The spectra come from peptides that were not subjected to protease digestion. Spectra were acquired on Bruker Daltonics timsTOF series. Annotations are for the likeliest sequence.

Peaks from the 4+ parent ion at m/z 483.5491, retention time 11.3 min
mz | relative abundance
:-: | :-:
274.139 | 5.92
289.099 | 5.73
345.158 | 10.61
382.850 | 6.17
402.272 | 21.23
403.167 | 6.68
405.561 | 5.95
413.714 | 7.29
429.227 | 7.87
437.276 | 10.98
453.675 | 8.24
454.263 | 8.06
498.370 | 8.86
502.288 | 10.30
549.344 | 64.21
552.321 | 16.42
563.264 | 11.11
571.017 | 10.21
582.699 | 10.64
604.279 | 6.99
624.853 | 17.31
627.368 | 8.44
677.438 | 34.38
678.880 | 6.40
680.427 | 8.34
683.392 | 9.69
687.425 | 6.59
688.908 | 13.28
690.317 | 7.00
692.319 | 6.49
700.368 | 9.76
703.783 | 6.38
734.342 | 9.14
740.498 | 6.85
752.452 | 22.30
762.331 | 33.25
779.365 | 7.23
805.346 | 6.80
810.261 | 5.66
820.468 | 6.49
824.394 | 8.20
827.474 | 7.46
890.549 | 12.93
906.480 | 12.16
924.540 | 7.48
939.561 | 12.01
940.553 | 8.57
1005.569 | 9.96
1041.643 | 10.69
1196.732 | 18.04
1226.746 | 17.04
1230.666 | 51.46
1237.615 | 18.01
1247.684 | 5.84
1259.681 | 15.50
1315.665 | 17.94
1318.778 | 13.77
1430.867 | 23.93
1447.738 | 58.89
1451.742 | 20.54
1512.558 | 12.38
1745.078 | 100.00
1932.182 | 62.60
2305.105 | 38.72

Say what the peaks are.
402.272 (y3) | 549.344 (y4) | 677.438 (y5) | 890.549 (y7) | 1005.569 (y8) | 1247.684 (y10) | 752.452 (y12 2+) | 1745.078 (y14) | 1041.643 (b9) | 1230.666 (y10-NH3) | 683.392 (b12-NH3 2+) | 498.370 (internal KIKK)

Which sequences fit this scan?
SVKIKKNKDNVKFKVR
Certainty: 99%
Also possible: nothing close